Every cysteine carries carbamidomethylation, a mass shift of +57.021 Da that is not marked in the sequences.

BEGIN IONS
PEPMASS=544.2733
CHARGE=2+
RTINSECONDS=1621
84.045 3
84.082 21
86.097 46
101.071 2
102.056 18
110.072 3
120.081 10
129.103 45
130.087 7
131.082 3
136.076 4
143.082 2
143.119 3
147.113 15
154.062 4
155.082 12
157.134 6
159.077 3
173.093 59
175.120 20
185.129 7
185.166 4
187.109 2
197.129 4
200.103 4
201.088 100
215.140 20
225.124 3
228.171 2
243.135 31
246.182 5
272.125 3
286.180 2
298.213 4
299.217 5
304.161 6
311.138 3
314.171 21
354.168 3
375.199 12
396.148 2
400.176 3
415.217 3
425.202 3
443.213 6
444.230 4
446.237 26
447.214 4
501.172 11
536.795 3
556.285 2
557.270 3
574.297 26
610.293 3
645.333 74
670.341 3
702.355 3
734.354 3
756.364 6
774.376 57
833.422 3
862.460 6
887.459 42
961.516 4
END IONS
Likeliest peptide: AELEAQAAER, very high
Modified residues: none
Chemical formula: C44H74N14O18
Calculated monoisotopic mass: 1086.5306 Da
Bond coverage: 8 of 9
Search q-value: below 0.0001
Identified fragments:
y1: 175.120
y2: 304.161
y3: 375.199
y4: 446.237
y5: 574.297
y6: 645.333
y7: 774.376
y8: 887.459
y8(2+): 444.230
b2: 201.088
b3: 314.171
b4: 443.213
y5-18: 556.285
y5-17: 557.270
y7-18: 756.364
b4-18: 425.202
a2: 173.093
a3: 286.180
a4: 415.217
int. AA: 143.082
int. AQ: 200.103
int. EL-28: 215.140
int. EL-18: 225.124
int. EL: 243.135
int. AAE: 272.125
imm E-18: 84.045
imm L/I: 86.097
imm Q: 101.071
imm E: 102.056

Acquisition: The protease here was trypsin. Instrument used: Q Exactive HF-X. Fragmentation used: HCD.